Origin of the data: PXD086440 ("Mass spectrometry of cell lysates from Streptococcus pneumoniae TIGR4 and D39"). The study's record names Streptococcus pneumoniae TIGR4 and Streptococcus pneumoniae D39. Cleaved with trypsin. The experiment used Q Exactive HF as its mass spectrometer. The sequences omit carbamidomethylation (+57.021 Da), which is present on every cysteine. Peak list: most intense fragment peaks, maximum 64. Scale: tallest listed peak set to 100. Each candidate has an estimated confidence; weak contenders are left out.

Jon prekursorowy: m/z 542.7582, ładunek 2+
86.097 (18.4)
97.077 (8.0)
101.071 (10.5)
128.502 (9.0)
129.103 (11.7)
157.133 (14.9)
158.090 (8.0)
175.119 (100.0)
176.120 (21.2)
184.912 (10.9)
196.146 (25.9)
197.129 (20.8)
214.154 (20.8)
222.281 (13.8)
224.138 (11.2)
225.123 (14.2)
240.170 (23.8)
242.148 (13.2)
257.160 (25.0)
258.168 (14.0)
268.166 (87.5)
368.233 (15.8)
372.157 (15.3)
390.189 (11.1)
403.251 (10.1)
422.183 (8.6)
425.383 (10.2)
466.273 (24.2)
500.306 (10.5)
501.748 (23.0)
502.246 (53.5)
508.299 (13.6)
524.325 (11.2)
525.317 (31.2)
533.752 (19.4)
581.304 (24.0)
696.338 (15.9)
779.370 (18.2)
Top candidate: QLM(ox)DDYKR
How sure: confident
Other possibilities: none found
Modifications: oxidation on M3; Calculated mass: 1083.5019 Da; Precursor error: -0.0 ppm; Share of listed intensity explained: 44%; Cleavages seen: 5 of 7; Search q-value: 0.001; Protein: UTP--glucose-1-phosphate uridylyltransferase (galU, A0A0H2ZMV4); Protein positions: 148-155; Precursor neutral mass: 1083.502 Da; Residues whose order the peaks leave open: Q1-L2, Y6-K7
Labelled peaks:
175.119  y1
466.273  y3
581.304  y4
176.120  y1 iso1
214.154  a2
533.752  precursor-H2O++
86.097  imm. L/I
779.370  y6-CH4SO
696.338  y5
372.157  b3-NH3
225.123  b2-NH3
242.148  b2
224.138  b2-H2O
390.189  y6-CH4SO++
101.071  a1
422.183  y6++
158.090  y1-NH3